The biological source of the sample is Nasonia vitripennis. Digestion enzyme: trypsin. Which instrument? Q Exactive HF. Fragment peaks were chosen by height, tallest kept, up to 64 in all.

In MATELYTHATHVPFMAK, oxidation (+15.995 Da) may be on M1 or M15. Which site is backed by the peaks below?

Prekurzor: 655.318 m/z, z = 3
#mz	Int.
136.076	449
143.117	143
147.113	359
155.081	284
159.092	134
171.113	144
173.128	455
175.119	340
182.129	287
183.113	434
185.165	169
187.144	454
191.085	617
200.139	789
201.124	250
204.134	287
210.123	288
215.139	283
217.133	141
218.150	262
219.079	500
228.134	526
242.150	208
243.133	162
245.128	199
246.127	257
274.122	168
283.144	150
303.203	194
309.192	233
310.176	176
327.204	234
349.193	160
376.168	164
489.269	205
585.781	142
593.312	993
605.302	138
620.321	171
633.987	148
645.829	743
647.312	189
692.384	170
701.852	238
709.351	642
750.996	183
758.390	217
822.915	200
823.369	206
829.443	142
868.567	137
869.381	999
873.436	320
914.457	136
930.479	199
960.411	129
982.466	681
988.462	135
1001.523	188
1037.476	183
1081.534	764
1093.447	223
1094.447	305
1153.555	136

The site that agrees with b2 at 219.079, y5 at 593.312 and y15^2 at 873.436 is M1 and not M15. M(+15.99)ATELYTHATHVPFMAK, modified at M1.

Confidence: 99%
Explained peaks:
136.08  imm(Y)
147.11  y1
155.08  b2-64
191.09  a2
200.14  y2-18
201.12  y2-17
218.15  y2
219.08  b2
349.19  y3
376.17  PFM internal
593.31  y5
620.32  y11^2
633.99  parent-64^3
692.38  y6
701.85  y12^2
758.39  y13^2
822.92  y14^2
829.44  y7
873.44  y15^2
930.48  y8
1001.52  y9
Probably mixed in: QVVIC(+57.02)GYGEVGK (2+, m/z 654.84): y2 204.13, b2 228.13, y3 303.20, b3 327.20, y5 489.27, y7 709.35, y8 869.38, y9 982.47, y10 1081.53